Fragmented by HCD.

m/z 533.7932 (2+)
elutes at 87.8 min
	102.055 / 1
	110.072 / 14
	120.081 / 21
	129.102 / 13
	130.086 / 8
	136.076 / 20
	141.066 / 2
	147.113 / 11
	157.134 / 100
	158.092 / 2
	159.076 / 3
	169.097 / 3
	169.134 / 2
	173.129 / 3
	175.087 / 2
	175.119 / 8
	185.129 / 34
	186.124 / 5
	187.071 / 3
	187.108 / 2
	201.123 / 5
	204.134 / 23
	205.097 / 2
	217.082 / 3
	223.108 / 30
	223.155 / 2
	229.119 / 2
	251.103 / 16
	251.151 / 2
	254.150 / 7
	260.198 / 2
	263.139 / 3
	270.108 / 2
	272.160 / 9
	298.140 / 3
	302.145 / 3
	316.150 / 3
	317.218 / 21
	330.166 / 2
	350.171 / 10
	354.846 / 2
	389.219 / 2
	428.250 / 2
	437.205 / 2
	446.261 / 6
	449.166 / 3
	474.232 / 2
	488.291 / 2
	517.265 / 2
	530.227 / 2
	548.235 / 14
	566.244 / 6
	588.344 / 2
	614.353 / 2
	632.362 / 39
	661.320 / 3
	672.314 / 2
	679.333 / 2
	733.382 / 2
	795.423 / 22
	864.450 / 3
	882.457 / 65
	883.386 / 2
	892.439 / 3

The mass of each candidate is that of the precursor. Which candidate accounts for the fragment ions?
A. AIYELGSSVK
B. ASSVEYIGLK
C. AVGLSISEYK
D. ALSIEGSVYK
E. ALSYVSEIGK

Option E. b and y ions matched to peaks: 3 for A, 4 for B, 2 for C, 5 for D and 9 for E.

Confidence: confident
Annotated peaks: 102.055 is imm. E; 129.102 is y1-H2O; 130.086 is y1-NH3; 136.076 is imm. Y; 147.113 is y1; 157.134 is a2; 173.129 is LS-CO internal; 185.129 is b2; 186.124 is y2-H2O; 187.108 is y2-NH3; 201.123 is LS internal; 204.134 is y2; 217.082 is SE internal; 223.108 is SY-CO internal; 251.103 is SY internal; 254.150 is b3-H2O; 263.139 is YV internal; 272.160 is b3; 298.140 is VSE-H2O internal; 316.150 is VSE internal; 317.218 is y3; 330.166 is SEI internal; 350.171 is SYV internal; 428.250 is y4-H2O; 437.205 is SYVS internal; 446.261 is y4; 614.353 is y6-H2O; 632.362 is y6; 795.423 is y7; 864.450 is y8-H2O; 882.457 is y8